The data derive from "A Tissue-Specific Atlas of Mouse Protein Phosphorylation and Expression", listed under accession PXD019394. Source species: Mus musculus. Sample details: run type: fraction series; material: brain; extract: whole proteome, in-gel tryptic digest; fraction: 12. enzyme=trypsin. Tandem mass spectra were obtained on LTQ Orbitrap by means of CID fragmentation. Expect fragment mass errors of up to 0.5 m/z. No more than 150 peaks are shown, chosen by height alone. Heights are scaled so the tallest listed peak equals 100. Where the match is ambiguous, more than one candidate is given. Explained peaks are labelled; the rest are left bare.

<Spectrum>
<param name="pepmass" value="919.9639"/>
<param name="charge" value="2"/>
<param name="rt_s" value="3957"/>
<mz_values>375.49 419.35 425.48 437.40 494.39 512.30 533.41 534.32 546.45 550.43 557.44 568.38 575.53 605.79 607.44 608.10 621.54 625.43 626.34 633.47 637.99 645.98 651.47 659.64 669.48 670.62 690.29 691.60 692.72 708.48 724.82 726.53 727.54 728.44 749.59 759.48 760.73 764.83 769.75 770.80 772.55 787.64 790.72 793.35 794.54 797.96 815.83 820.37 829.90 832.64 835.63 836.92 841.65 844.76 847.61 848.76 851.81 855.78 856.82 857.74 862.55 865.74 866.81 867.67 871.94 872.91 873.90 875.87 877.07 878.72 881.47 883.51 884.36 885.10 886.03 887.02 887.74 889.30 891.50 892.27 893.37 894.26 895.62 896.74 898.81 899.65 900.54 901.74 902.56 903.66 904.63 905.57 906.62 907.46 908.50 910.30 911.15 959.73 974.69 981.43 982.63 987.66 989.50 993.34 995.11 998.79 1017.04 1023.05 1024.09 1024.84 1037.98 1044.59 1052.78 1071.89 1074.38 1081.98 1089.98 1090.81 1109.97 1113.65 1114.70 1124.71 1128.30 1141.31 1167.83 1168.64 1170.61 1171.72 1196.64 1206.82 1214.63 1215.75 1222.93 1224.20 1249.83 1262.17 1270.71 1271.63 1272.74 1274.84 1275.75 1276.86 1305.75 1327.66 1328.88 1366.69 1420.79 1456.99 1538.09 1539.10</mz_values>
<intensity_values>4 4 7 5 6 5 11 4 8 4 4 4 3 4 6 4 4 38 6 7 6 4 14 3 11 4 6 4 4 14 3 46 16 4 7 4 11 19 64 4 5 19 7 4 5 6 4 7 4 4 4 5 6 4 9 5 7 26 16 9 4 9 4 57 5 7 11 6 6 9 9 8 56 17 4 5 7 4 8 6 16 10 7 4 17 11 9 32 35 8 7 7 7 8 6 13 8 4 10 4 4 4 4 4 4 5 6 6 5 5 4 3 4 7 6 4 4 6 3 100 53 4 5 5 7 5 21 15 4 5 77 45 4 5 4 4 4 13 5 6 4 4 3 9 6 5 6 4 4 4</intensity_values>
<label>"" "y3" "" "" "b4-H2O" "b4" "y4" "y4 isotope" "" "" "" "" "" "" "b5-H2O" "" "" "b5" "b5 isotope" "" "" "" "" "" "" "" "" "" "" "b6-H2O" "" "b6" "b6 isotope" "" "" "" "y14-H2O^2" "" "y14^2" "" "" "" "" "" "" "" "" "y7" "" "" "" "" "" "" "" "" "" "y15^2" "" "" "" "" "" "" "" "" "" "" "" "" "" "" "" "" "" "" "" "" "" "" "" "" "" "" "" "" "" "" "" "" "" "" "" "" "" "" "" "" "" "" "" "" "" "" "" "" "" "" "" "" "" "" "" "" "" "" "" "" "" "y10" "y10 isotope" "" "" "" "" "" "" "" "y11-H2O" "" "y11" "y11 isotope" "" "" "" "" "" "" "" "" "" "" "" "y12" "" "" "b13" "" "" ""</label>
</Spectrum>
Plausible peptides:
1. ED[+57.0215]PLLTPVPASENPFR	very low, 35%
2. [+57.0215]-EDPLLTPVPASENPFR	very low, 20%
3. E[+57.0215]DPLLTPVPASENPFR	very low, 10%
Localization is not certain.
Measured neutral mass: 1837.913 Da